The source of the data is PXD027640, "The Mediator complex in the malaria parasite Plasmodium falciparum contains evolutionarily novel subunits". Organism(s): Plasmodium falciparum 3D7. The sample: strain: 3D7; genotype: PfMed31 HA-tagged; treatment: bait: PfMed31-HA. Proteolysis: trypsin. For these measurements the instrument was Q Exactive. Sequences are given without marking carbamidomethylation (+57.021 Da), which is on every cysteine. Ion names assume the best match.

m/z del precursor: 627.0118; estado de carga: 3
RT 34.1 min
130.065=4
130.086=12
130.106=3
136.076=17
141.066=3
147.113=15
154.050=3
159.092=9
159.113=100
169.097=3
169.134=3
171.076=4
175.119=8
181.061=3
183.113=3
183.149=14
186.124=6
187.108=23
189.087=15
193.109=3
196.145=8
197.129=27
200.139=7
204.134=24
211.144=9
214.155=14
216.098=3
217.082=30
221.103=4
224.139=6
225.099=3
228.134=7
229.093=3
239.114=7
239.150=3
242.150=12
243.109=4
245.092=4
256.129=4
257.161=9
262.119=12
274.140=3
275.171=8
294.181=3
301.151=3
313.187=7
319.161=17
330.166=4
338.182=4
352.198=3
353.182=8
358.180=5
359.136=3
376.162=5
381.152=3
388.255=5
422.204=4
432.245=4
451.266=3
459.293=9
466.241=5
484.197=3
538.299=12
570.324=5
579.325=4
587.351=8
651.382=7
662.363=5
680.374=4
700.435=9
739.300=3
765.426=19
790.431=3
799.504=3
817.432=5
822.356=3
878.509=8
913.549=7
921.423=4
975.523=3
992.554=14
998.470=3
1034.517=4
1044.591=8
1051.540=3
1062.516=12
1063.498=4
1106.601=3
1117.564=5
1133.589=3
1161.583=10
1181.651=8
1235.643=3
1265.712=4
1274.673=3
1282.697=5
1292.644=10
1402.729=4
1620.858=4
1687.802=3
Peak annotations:
y1 +K	147.11
y2 +Q	275.17
y3 +L	388.26
y4 +A	459.29
y5 +Q	587.35
y5^2	294.18
y6 +I	700.44
y7 +V	799.50
y8 +N	913.55
y9 +M	1044.59
y10 +H	1181.65
y11 +T	1282.70
b2 +QL	242.15
y1-17	130.09
y2-18	257.16
y5-17	570.32
y14-17	1620.86
b2-18	224.14
b3-18	352.20
b3-17	353.18
b4-18	466.24
b5-18	579.33
b6-18	680.37
b7-18	817.43
b9-18	1062.52
b9-17	1063.50
b10-18	1161.58
b11-18	1274.67
b12-18	1402.73
a2	214.16
internal IQA	313.19
internal THMN	484.20
Interpretation: QLQNITHMNVIQALQK - 99%
Chemical formula: C81H139N25O24S; Precursor error: -0.5 ppm; Intensity explained: 28%; Protein's organism: Plasmodium falciparum; Neutral mass: 1878.014 Da; Order not shown by the fragments: Q1-L2, Q3-I5